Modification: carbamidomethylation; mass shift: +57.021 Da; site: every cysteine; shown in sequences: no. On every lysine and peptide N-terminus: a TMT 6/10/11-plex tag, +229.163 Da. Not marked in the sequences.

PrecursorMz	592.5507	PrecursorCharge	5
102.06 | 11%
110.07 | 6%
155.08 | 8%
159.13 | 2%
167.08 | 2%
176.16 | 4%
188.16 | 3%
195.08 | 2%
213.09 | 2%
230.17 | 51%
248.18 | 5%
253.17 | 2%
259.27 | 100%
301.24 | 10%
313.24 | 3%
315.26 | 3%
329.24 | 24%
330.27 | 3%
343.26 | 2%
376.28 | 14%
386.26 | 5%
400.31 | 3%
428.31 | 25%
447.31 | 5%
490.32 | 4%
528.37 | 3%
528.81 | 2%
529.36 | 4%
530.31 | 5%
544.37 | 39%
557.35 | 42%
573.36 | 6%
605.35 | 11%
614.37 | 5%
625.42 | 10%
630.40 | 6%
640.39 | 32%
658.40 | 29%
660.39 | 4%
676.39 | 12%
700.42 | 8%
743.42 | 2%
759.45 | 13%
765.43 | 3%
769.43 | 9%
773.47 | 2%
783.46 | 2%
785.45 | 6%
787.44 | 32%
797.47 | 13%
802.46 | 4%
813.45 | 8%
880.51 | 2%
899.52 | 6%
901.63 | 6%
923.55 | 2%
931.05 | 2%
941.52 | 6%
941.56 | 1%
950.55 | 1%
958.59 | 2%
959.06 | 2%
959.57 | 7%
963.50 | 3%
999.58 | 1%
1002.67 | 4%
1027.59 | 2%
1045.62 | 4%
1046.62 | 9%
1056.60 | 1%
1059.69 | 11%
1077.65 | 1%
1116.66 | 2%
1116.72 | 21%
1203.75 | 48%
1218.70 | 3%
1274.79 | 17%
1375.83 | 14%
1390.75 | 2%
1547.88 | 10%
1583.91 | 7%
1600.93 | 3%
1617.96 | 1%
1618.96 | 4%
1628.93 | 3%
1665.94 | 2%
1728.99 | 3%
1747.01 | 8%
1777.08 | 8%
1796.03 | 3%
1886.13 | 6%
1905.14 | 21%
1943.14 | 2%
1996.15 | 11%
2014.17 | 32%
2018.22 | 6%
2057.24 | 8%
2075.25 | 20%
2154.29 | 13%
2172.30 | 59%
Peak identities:
376.28 → y1
447.31 → y2
544.37 → y3
901.63 → y4
1002.67 → y5
1059.69 → y6
1116.72 → y7
1203.75 → y8
1274.79 → y9
1375.83 → y10
1547.88 → y12
1905.14 → y13
2018.22 → y14
2075.25 → y15
2172.30 → y16
329.24 → b1
428.31 → b2
557.35 → b3
658.40 → b4
787.44 → b5
941.52 → b7
1583.91 → b11
2057.24 → y15-H2O
2154.29 → y16-H2O
1077.65 → y16-H2O++
640.39 → b4-H2O
769.43 → b5-H2O
783.46 → b11-H2O++
301.24 → a1
400.31 → a2
529.36 → a3
630.40 → a4
759.45 → a5
155.08 → internal PG
528.37 → internal GIK
530.31 → internal KGD
573.36 → internal GGTK
625.42 → internal PGIK
797.47 → internal PGIKGD
102.06 → imm(E)
230.17 → cleaved tag
Assignment: VVETEPGIKGDTASGGTKPAK (confidence 0.99)
Mods: only the fixed ones | Theoretical neutral mass: 2957.7209 Da | Explained intensity: 65% | Protein: Elongation factor P (efp, P49778) | Measured neutral mass: 2957.717 Da

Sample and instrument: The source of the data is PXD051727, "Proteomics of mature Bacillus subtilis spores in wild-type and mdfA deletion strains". The sample analysed here came from Bacillus subtilis PY79. Sample details: strain: PY79; material: mature spores; extract: high pH reversed-phase peptide fraction; fraction: 5. The digesting enzyme was trypsin. The measurements were made on Orbitrap Fusion.